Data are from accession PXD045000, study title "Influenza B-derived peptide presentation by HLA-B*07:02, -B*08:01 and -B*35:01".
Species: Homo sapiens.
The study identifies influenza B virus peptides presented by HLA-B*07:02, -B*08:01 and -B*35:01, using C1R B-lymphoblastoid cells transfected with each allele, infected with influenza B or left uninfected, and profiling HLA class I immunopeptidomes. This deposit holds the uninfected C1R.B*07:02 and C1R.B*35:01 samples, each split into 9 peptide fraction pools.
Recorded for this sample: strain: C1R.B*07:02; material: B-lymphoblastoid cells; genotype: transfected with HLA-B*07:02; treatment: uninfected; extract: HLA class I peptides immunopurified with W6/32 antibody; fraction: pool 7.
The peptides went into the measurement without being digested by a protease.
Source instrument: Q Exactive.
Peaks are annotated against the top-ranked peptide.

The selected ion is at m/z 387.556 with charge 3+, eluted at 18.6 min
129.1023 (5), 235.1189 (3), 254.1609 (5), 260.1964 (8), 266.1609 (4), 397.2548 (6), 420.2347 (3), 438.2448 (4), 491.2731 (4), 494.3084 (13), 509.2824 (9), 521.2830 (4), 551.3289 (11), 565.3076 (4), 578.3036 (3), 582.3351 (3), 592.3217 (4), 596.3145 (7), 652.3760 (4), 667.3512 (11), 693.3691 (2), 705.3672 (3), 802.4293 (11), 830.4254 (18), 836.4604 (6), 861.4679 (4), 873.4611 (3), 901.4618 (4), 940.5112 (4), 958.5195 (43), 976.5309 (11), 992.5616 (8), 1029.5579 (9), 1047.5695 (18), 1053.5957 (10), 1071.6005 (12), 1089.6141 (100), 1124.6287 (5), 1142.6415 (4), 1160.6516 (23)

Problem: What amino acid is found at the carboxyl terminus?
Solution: Leucine or isoleucine (L/I).

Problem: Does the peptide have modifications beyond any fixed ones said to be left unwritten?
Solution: None to report.

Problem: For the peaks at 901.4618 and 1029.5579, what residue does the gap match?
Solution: They sit 128.0961 apart, and that matches lysine (K) (residue mass 128.0950).

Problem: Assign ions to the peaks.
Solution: 235.12: int PH, 254.16: int PR, 260.20: y2, 266.16: int HK, 397.25: y3, 420.23: int GPHK, 438.24: int PRPS, 491.27: b5-H2O, 494.31: y4, 509.28: b5, 551.33: y5, 592.32: b6-H2O, 596.31: int PRPSTG, 652.38: y6, 667.35: b7, 836.46: y8, 873.46: a9, 901.46: b9, 992.56: y9, 1029.56: b10, 1071.60: y10-H2O, 1089.61: y10, 1160.65: precursor

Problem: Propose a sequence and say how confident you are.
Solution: APRPSTGPHKL (very high)

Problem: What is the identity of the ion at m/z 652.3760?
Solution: Ion y6 is the peak at m/z 652.3760: the last 6 residues (TGPHKL), charge 1+.

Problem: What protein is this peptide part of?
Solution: Small ribosomal subunit protein eS4, X isoform (RPS4X, P62701), residues 28 to 38; number of other genes with the same peptide: 2.

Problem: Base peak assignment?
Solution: m/z 1089.6141 is y10: the last 10 residues (PRPSTGPHKL), charge 1+.

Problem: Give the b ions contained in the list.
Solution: b5, b7, b9 and b10.